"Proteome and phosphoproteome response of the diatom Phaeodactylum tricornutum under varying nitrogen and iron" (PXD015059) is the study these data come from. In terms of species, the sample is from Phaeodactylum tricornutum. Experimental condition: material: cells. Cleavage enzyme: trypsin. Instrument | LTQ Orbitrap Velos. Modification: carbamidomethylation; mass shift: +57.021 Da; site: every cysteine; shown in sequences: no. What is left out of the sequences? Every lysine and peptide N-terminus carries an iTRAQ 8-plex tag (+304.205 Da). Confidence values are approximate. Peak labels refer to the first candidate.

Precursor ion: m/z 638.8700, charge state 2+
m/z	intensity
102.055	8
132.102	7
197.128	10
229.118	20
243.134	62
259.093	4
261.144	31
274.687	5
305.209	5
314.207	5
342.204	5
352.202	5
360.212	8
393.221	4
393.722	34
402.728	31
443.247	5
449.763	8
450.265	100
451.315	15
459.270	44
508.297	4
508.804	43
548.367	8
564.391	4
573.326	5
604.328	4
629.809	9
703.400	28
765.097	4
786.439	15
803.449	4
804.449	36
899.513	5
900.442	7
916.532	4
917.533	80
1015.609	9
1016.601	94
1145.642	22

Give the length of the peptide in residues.
Number of residues: 9.

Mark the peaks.
1016.601 b7
917.533 b6
243.134 y2-H2O
804.449 b5
261.144 y2
703.400 b4
1145.642 b8
229.118 internal VE
786.439 b5-H2O
360.212 y3
102.055 immonium E
132.102 y1
342.204 y3-H2O
314.207 internal VTL
443.247 internal TLVE
305.209 tag ion
604.328 b3

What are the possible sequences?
{"NQGVTLVEI": "secure"}

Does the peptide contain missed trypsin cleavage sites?
Count: 0.